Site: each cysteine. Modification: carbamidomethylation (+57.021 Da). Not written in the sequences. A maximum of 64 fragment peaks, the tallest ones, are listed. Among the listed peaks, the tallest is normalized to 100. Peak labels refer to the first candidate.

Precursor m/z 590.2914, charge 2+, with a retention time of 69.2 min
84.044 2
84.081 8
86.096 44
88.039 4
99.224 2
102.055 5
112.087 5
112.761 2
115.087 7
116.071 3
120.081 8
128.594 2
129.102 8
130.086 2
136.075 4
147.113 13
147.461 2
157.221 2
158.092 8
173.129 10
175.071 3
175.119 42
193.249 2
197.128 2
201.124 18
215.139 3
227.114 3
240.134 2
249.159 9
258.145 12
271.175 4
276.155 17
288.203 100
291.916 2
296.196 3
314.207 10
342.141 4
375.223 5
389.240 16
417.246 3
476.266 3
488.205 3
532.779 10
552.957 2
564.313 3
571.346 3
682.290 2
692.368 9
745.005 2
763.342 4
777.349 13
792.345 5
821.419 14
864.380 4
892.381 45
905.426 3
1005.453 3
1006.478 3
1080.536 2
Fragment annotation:
- 288.203: y2
- 892.381: b7
- 86.096: imm. L/I
- 175.119: y1
- 821.419: y6
- 532.779: y8 2+
- 692.368: y5
- 158.092: y1-NH3
- 120.081: imm. F
- 102.055: imm. E
- 112.087: imm. R-NH3
- 271.175: y2-NH3
- 342.141: b3-NH3
- 864.380: a7
- 763.342: b6
- 88.039: a1
- 488.205: b4
- 175.071: a2
- 564.313: y4
- 1005.453: b8
- 417.246: y3
- 84.044: imm. E-H2O
Peptide candidates:
1) DSREQFEIR, probability 0.99
Chemical formula: C49H78N16O18 | Monoisotopic mass: 1178.5680 Da | Error: +0.2 ppm | Share of listed intensity explained: 61% | Cleavages seen: 7 of 8 | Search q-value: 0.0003 | Species: Helicobacter pylori | Order taken from the database: S2-R3

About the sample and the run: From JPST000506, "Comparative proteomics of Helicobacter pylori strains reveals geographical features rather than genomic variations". The sample: organism: Helicobacter pylori. Protease: trypsin.